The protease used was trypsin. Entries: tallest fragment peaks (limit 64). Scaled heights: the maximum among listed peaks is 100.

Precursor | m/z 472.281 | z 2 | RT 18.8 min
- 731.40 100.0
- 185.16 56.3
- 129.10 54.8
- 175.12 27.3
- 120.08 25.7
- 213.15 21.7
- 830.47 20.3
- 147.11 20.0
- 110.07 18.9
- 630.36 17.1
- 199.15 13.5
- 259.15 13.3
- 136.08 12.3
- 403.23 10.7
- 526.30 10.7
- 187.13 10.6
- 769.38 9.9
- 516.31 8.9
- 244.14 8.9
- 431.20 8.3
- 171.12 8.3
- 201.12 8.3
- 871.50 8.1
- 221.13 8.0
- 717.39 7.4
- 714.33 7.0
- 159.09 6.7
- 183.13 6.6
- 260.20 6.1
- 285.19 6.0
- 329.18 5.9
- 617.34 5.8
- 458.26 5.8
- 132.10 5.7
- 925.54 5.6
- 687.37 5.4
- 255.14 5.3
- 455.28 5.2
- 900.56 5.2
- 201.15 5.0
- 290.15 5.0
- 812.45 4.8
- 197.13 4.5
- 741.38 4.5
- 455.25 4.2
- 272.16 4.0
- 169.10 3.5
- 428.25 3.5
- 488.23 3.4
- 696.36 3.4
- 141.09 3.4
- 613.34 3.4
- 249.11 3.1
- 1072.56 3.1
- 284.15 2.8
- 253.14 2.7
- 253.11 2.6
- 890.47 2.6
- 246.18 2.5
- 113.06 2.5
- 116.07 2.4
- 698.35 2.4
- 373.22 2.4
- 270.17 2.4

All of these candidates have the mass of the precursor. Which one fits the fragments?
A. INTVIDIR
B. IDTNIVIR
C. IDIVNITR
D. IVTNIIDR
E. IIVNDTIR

D, that is, IVTNIIDR. Tally of matched b and y ions: 6 for A, 2 for B, 2 for C, 8 for D and 3 for E.

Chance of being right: 99%
What each peak is: 731.40 (y6), 175.12 (y1), 830.47 (y7), 630.36 (y5), 403.23 (y3), 516.31 (y4), 329.18 (internal TNI), 290.15 (y2), 428.25 (b4)